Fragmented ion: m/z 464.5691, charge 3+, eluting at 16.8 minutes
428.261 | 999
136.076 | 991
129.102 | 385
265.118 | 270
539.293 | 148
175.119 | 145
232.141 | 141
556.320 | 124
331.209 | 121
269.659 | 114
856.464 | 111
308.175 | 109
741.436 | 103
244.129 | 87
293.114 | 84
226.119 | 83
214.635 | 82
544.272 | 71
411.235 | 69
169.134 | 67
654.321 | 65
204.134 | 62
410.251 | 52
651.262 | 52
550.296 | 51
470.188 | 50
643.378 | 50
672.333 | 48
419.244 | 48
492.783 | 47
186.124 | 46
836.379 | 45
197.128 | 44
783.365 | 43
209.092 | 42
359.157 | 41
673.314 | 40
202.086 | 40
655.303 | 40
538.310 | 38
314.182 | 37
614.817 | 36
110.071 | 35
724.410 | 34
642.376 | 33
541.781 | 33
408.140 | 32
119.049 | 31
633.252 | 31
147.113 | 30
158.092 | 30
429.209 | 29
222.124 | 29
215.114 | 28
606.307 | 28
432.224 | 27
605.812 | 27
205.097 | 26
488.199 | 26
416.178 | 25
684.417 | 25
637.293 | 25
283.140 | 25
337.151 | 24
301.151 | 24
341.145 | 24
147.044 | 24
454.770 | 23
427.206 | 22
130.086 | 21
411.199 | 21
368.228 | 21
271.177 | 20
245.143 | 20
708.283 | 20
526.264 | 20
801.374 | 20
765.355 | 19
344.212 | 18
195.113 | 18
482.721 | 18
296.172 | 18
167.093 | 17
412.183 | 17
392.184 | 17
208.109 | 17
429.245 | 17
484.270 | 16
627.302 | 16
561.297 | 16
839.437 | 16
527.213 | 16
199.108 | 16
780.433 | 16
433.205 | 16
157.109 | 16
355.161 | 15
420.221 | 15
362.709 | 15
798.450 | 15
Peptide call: YEDKDGKQPVGR
Match probability: 70%
Competing matches: YEDKN[+0.9840]GKQPVGR (20%)
More than one sequence is compatible with the scan.
Measured neutral mass: 1390.685 Da
Peak identities (top candidate): Y immonium = 136.076; y(1)-H2O = 157.109; y(1)-NH3 = 158.092; internal-PV-CO = 169.134; y(1) = 175.119; internal-GK = 186.124; internal-PV = 197.128; y(4)++ = 214.635; y(2)-NH3 = 215.114; internal-QP = 226.119; y(2) = 232.141; internal-DK = 244.129; a(2) = 265.118; b(2) = 293.114; internal-KDG = 301.151; y(3)-NH3 = 314.182; y(3) = 331.209; internal-DKD = 359.157; y(7)-NH3++ = 362.709; b(3) = 408.140; y(4)-H2O = 410.251; y(4)-NH3 = 411.235; internal-DKDG = 416.178; y(8)-NH3++ = 420.221; y(4) = 428.261; internal-DGKQ = 429.209; internal-KDGK = 429.245; b(8)++ = 482.721; y(9)-NH3++ = 484.270; internal-EDKD = 488.199; y(9)++ = 492.783; y(5)-NH3 = 539.293; y(10)-NH3++ = 541.781; y(10)++ = 550.296; y(5) = 556.320; y(11)-H2O++ = 605.812; y(11)-NH3++ = 606.307; y(11)++ = 614.817; b(5)-H2O = 633.252; b(5) = 651.262; y(6) = 684.417; b(6) = 708.283; y(7)-NH3 = 724.410; y(7) = 741.436; b(7) = 836.379; y(8)-NH3 = 839.437; y(8) = 856.464

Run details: The sample was obtained from Homo sapiens. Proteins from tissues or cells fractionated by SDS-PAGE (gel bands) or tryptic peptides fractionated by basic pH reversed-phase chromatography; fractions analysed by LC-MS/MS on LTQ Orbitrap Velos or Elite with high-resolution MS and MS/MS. Conditions of this sample: clinical group: histologically normal; time: adult; material: liver; extract: SDS-PAGE gel protein fractionation; method: gel fractionation, LTQ Orbitrap Elite; fraction: 15. Proteolytic enzyme: trypsin. Precursors were fragmented using HCD.